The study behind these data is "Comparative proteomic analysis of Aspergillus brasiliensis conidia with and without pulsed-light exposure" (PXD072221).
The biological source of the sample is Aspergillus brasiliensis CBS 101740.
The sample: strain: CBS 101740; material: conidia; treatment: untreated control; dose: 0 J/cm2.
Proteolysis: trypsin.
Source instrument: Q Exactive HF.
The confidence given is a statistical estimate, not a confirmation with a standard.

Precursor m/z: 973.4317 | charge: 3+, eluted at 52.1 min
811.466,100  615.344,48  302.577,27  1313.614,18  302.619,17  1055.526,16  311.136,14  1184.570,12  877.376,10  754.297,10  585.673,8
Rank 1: EAQGEDVKM(+15.99)EDEEVEEEDPVPELTR, probability 0.60
Matched peaks: {"b3-18": 311.14, "y5": 615.34, "y7": 811.47, "y9": 1055.53, "y10": 1184.57, "y11": 1313.61}